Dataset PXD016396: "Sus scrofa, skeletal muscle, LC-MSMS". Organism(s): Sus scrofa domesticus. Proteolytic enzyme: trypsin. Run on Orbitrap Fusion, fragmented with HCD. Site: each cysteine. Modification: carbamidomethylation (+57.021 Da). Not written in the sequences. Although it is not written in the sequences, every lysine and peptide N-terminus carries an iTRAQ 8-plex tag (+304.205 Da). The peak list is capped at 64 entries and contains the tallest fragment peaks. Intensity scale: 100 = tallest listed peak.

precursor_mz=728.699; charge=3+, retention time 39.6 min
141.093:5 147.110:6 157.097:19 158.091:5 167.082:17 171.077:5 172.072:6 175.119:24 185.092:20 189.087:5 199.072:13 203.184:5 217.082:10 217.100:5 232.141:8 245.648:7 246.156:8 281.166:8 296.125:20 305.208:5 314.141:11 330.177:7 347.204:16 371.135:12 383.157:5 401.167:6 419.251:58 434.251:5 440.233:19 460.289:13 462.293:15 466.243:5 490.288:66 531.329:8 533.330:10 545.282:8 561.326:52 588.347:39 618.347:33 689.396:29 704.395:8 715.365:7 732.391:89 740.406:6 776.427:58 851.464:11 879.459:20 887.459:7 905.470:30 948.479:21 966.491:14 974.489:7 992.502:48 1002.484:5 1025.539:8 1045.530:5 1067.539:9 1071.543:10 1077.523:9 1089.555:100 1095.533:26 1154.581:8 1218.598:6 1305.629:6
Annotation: 175.119 is y1+; 246.156 is y2+; 347.204 is y3+; 460.289 is y4+; 531.329 is y5+; 588.347 is y6+; 689.396 is y7+; 776.427 is y8+; 905.470 is y9+; 992.502 is y10+; 1089.555 is y11+; 545.282 is y11++; 1218.598 is y12+; 1305.629 is y13+; 419.251 is b1+; 490.288 is b2+; 561.326 is b3+; 618.347 is b4+; 732.391 is b5+; 879.459 is b6+; 966.491 is b7+; 1095.533 is b8+; 158.091 is y1-NH3+; 330.177 is y3-NH3+; 887.459 is y9-H2O+; 974.489 is y10-H2O+; 1071.543 is y11-H2O+; 715.365 is b5-NH3+; 948.479 is b7-H2O+; 1077.523 is b8-H2O+; 462.293 is a2+; 533.330 is a3+; 704.395 is a5+; 851.464 is a6+; 1067.539 is a8+; 157.097 is int(PS-CO); 167.082 is int(PS-H2O); 171.077 is int(ST-H2O); 172.072 is int(GN); 185.092 is int(PS); 189.087 is int(ST); 199.072 is int(SE-H2O); 217.082 is int(SE); 401.167 is int(SEPS)
What it could be:
  NAAGNFSEPSESTGAITAR 0.99
Chemical formula: C84[13C]7H146N27[15N]O34; Backbone bonds with an ion: 18 of 18; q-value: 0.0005; Order not fixed by the main ion series: none